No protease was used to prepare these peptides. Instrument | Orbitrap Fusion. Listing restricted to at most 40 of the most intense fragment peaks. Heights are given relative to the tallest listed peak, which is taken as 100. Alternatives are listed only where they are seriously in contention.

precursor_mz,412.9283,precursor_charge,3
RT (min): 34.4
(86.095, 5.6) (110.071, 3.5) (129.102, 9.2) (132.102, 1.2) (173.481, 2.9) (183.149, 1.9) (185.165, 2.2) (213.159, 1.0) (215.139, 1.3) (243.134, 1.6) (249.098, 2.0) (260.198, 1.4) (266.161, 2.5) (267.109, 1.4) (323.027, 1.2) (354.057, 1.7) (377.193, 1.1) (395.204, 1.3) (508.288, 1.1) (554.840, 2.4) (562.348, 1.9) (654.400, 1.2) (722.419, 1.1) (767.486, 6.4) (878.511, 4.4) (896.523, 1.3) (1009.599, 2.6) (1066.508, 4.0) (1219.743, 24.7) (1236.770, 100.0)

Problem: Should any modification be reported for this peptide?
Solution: No, there is none to report.

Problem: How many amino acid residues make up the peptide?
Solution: The peptide is 10 residues long.

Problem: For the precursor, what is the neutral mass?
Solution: That works out to 1235.763 Da: (m/z − 1.00728) × 3.

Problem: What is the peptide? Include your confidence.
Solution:
  KVLELKEHKL - very high, 99%

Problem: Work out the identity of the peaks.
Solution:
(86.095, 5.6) [imm(L/I)] (110.071, 3.5) [imm(H)] (129.102, 9.2) [?] (132.102, 1.2) [y(1)] (173.481, 2.9) [?] (183.149, 1.9) [?] (185.165, 2.2) [?] (213.159, 1.0) [?] (215.139, 1.3) [?] (243.134, 1.6) [?] (249.098, 2.0) [?] (260.198, 1.4) [y(2)] (266.161, 2.5) [?] (267.109, 1.4) [?] (323.027, 1.2) [?] (354.057, 1.7) [?] (377.193, 1.1) [?] (395.204, 1.3) [?] (508.288, 1.1) [y(4)-H2O] (554.840, 2.4) [y(9)++] (562.348, 1.9) [?] (654.400, 1.2) [y(5)] (722.419, 1.1) [?] (767.486, 6.4) [y(6)] (878.511, 4.4) [y(7)-H2O] (896.523, 1.3) [y(7)] (1009.599, 2.6) [y(8)] (1066.508, 4.0) [?] (1219.743, 24.7) [?] (1236.770, 100.0) [p]

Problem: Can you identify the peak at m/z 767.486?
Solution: The ion y(6) gives the peak at m/z 767.486; it corresponds to the last 6 residues (LKEHKL), charge 1+.

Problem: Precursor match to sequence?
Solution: The calculated m/z is 412.9273, so the error is +2.4 ppm.

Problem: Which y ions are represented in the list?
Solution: y1, y2, y5, y6, y7, y8 and y9.